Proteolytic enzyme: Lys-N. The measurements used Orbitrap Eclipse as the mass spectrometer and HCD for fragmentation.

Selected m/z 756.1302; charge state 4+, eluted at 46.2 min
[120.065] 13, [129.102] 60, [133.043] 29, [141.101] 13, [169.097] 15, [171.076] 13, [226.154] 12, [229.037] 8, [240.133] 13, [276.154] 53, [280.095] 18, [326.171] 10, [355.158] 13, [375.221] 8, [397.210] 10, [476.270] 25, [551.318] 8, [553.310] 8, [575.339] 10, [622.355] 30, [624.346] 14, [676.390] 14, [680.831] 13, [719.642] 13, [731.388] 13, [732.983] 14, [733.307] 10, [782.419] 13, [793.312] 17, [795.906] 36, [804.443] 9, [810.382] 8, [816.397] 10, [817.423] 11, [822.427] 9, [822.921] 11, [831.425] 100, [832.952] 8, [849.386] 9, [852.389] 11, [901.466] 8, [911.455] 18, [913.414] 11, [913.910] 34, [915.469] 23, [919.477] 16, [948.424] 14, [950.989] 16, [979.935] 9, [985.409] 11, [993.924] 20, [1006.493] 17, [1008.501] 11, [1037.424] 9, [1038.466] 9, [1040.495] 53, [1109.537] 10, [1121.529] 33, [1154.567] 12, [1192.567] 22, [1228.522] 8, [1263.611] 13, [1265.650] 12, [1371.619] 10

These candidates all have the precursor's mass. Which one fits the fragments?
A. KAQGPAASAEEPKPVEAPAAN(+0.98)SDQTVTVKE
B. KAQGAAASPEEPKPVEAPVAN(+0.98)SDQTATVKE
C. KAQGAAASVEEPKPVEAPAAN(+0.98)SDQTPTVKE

A = KAQGPAASAEEPKPVEAPAAN(+0.98)SDQTVTVKE.

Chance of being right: 0.99
Assigned peaks: 141.101 int. PA-CO; 169.097 int. PA; 226.154 int. PK; 240.133 int. PAA; 276.154 y2; 326.171 int. PVE; 355.158 int. PAAN(+0.98); 375.221 y3; 397.210 int. PVEA; 476.270 y4; 551.318 int. PKPVE; 553.310 b6; 575.339 y5; 622.355 int. PKPVEA; 624.346 b7; 676.390 y6; 680.831 y13++; 731.388 b15++; 782.419 b9; 795.906 b16++; 804.443 y7; 816.397 b25+++; 822.427 b17-H2O++; 822.921 b17-NH3++; 831.425 b17++; 901.466 y8-H2O; 911.455 b10; 915.469 b19++; 919.477 y8; 950.989 b20++; 1006.493 y9; 1008.501 b21++; 1040.495 b11; 1109.537 b23++; 1121.529 y10; 1192.567 y11; 1263.611 y12; 1265.650 b13